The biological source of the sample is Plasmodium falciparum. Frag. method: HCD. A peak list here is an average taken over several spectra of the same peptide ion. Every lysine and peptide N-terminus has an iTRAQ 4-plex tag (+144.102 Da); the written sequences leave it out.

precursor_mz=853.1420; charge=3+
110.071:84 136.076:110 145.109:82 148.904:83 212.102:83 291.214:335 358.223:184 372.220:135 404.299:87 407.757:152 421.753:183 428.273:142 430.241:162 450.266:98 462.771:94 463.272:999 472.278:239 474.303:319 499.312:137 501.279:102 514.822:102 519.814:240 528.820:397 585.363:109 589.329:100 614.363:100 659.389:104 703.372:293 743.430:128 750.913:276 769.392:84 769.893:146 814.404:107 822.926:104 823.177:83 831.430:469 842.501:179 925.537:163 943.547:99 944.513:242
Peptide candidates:
1. KYYVTLITDDLIQNDSVIR (confident)
PTMs: only the fixed ones | Monoisotopic mass: 2556.4043 Da | Matched intensity: 66% | Bonds covered: 11 of 18
Fragment annotation:
474.303,y4
589.329,y5
703.372,y6
831.430,y7
944.513,y8
743.430,b3
372.220,b3(2+)
842.501,b4
421.753,b4(2+)
943.547,b5
472.278,b5(2+)
528.820,b6(2+)
585.363,b7(2+)
750.913,b10(2+)
814.404,y7-NH3
925.537,b5-H2O
463.272,b5-H2O(2+)
519.814,b6-H2O(2+)
136.076,imm Y
145.109,intact tag